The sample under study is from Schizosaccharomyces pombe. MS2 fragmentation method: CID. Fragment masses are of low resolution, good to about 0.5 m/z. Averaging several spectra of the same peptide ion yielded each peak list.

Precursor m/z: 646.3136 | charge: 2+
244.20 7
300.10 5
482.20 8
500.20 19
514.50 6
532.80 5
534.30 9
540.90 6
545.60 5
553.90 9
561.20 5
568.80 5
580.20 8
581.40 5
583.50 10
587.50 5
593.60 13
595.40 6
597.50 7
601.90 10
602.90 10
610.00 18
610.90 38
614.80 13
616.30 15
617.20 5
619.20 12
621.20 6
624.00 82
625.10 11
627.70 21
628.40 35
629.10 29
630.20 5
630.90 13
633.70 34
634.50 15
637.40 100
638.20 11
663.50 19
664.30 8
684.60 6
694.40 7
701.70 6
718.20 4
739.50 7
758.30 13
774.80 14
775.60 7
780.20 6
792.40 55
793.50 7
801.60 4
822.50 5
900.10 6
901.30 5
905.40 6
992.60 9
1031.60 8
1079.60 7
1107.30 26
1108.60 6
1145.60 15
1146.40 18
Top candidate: AIDSIEEC[Carbamidomethyl]LNK (99%)
Molecular formula: C53H90N14O21S; Theoretical neutral mass: 1290.6126 Da; Share of listed intensity explained: 43%; Protein match: Mediator of RNA polymerase II transcription subunit 4 (med4, Q9Y821); Location: 6-16; Order not shown by the fragments: C8-L9
Fragment ions: [(244.20, "y(2)-NH3"), (300.10, "b(3)"), (482.20, "b(5)-H2O"), (500.20, "b(5)"), (534.30, "y(4)"), (601.90, "y(10)-H2O^2+"), (610.90, "y(10)^2+"), (629.10, "b(6)"), (630.20, "b(6) isotope"), (637.40, "precursor-H2O^2+"), (663.50, "y(5)"), (758.30, "b(7)"), (792.40, "y(6)"), (793.50, "y(6) isotope"), (905.40, "y(7)"), (992.60, "y(8)"), (1031.60, "b(9)"), (1107.30, "y(9)"), (1145.60, "b(10)")]